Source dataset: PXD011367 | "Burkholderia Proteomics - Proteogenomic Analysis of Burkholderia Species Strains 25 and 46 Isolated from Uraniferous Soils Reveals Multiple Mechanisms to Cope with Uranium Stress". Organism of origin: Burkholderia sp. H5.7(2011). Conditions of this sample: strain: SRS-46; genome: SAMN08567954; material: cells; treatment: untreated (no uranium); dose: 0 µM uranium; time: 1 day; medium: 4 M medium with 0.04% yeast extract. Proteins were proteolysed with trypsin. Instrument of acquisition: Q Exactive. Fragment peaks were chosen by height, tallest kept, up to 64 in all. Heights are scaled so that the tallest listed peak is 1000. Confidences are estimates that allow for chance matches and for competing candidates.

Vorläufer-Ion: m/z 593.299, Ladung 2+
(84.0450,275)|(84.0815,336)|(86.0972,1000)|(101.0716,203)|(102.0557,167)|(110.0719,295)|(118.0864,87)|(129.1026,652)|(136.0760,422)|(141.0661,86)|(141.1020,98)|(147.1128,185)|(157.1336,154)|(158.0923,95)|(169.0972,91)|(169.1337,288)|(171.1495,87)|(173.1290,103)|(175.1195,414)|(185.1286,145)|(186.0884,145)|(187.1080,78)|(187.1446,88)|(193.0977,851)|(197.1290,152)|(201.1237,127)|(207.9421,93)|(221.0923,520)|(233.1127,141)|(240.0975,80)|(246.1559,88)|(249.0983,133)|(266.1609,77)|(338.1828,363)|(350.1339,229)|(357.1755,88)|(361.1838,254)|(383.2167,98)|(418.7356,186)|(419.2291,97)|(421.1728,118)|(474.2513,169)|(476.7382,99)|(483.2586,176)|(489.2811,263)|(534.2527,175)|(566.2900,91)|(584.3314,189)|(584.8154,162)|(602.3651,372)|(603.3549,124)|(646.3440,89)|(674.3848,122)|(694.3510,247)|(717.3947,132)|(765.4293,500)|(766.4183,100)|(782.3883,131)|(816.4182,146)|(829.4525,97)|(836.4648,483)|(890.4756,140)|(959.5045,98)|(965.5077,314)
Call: GYEAYLKGER (high)
Mods: none | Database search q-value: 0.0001 | Precursor neutral mass: 1184.583 Da | Order not fixed by the main ion series: G1-Y2, G8-E9
Marked peaks: immonium L/I (86.0972), a2 (193.0977), b2 (221.0923), y6 (765.4293), y7 (836.4648), immonium Y (136.0760), y1 (175.1195), y5 (602.3651), immonium K-NH3 (84.0815), y8 (965.5077), immonium E-H2O (84.0450), y4 (489.2811), y3 (361.1838), b3 (350.1339), y7++ (418.7356), y8++ (483.2586), y8-H2O++ (474.2513), immonium E (102.0557), b4 (421.1728), y6++ (383.2167), y1-NH3 (158.0923)